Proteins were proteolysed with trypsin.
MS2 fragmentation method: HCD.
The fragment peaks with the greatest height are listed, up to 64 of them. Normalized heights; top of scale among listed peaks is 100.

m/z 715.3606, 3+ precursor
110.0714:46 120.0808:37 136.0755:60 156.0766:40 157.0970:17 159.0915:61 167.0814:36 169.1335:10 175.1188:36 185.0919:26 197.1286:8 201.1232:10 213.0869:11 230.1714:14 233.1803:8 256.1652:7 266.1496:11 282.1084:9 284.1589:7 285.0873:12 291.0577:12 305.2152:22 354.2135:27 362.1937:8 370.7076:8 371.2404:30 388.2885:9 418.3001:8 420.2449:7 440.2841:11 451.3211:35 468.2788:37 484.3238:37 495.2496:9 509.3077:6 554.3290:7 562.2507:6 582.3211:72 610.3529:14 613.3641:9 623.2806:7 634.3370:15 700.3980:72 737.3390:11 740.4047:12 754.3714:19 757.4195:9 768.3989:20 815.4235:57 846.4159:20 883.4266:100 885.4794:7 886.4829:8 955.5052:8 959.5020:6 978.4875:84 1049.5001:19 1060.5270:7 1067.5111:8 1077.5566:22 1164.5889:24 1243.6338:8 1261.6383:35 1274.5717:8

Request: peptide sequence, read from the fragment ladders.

The precursor appears at m/z 715.3606 with charge 3+; its neutral mass is 2143.060 Da.

Reading from the C-terminal end, the y series starts at water plus a proton (19.018):
y1 175.1188: +156.1010 = R
y3 371.2404: +196.1216 = possibly P + V
y4 484.3238: +113.0834 = L/I
y5 613.3641: +129.0403 = E
y6 700.3980: +87.0339 = S
y7 815.4235: +115.0255 = D
y8 978.4875: +163.0640 = Y
y9 1077.5566: +99.0691 = V
y10 1164.5889: +87.0323 = S
y11 1261.6383: +97.0494 = P
Whole peptide (MH+) minus the last y ion: 882.43 = an unread stretch

b series (read from the N-terminus; start 1.007, a proton):
b1 468.2788: +467.2715 = Y with the terminal +304.21
b2 582.3211: +114.0423 = N
b3 768.3989: +186.0778 = W
b4 883.4266: +115.0277 = D
b6 1067.5111: +184.0845 = possibly P + S

Putting the steps together: (tmtpro)-YNWDPSVYDSEL[gap 196.1216]R. This is not a full sequence. Mass does not tell L from I, so L stands for either.

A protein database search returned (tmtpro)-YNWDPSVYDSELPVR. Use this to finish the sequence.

196.1216 = PV (calculated 196.121)
Whole peptide: calculated 2143.055 Da, measured 2143.060.

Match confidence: 0.99
Explained peaks: 136.0755 is imm(Y); 157.0970 is int. PS-CO; 159.0915 is imm(W); 167.0814 is int. PS-H2O; 169.1335 is int. PV-CO; 175.1188 is y1; 185.0919 is int. PS; 197.1286 is int. PV; 213.0869 is int. DP; 266.1496 is int. PSV-H2O; 284.1589 is int. PSV; 305.2152 is tag ion; 354.2135 is y3-NH3; 371.2404 is y3; 440.2841 is a1; 468.2788 is b1; 484.3238 is y4; 554.3290 is a2; 562.2507 is int. PSVYD; 582.3211 is b2; 613.3641 is y5; 700.3980 is y6; 740.4047 is a3; 768.3989 is b3; 815.4235 is y7; 883.4266 is b4; 978.4875 is y8; 1049.5001 is b6-H2O; 1060.5270 is y9-NH3; 1067.5111 is b6; 1077.5566 is y9; 1164.5889 is y10; 1243.6338 is y11-H2O; 1261.6383 is y11